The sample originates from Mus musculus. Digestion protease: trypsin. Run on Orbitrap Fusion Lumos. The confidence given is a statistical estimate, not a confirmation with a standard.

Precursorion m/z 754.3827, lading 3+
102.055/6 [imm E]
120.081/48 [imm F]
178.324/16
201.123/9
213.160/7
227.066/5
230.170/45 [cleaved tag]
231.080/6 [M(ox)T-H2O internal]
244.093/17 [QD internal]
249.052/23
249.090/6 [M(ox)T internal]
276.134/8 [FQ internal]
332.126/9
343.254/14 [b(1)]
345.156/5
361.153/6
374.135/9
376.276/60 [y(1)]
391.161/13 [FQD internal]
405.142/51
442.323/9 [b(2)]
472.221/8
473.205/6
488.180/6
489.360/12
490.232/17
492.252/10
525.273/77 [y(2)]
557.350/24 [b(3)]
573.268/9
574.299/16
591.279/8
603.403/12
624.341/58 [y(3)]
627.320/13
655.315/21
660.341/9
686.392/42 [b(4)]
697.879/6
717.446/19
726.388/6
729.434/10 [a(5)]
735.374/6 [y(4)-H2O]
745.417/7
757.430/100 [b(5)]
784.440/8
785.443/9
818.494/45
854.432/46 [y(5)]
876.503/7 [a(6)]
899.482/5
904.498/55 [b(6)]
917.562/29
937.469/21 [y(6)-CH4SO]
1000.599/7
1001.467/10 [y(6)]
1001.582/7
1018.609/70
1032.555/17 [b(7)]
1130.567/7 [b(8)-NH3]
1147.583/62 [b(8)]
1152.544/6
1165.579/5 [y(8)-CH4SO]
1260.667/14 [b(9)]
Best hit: (tmt)-LVDEAFQDLM(ox)TEVC(mmts)K(tmt) (firm)
PTMs: a TMT 6/10/11-plex tag on the N-terminus, oxidation on M10, methylthio (MMTS) blocking on C14 and a TMT 6/10/11-plex tag on K15 | Theoretical neutral mass: 2260.1195 Da | Error: +3.0 ppm | Share of listed intensity explained: 61% | Cleavages seen: 13 of 14 | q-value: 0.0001 | Source protein: Myomesin-1 (Myom1, Q62234) | Protein positions: 1425-1439 | Order not fixed by the main ion series: T11-E12